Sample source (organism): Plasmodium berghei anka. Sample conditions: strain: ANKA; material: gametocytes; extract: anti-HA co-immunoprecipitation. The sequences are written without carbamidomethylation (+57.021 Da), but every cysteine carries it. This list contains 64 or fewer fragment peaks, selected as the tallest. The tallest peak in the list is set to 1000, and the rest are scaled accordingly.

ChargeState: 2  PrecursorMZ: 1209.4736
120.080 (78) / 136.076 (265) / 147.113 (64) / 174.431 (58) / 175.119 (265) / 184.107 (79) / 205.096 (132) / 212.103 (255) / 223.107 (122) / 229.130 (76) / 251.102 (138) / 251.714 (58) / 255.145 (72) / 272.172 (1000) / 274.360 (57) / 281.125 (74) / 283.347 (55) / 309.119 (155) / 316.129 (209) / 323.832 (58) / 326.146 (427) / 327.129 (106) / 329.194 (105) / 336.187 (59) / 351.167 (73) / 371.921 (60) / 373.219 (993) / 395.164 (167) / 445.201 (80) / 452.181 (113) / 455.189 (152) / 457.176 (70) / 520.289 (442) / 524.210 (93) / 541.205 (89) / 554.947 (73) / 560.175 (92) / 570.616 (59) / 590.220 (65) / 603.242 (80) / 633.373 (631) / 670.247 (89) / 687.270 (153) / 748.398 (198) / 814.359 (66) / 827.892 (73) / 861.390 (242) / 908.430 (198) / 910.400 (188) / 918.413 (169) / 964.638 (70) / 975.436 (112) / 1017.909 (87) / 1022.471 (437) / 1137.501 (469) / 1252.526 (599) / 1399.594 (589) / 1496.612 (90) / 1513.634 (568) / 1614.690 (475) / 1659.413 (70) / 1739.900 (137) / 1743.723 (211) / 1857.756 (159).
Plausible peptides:
1. YST(+79.97)QNETNFDDNCDLFTPR with an M+1 precursor (0.85)
PTMs: phosphorylation on T3; Elemental formula: C98H142N27O41PS; Calculated monoisotopic mass: 2415.9315 Da; Share of listed intensity explained: 63%; Bond coverage: 16 of 18; Order not shown by the fragments: Y1-S2, T3-Q4
Fragment matches: 175.119 is y1 +R, 272.172 is y2 +P, 373.219 is y3 +T, 520.289 is y4 +F, 633.373 is y5 +L, 748.398 is y6 +D, 908.430 is y7 +C, 1022.471 is y8 +N, 1137.501 is y9 +D, 1252.526 is y10 +D, 1399.594 is y11 +F, 1513.634 is y12 +N, 1614.690 is y13 +T, 1743.723 is y14 +E, 1857.756 is y15 +N, 251.102 is b2 +YS, 560.175 is b4 +T(+79.97)Q, 255.145 is y2-NH3, 1496.612 is y12-NH3, 223.107 is a2, 120.080 is F immonium, 136.076 is Y immonium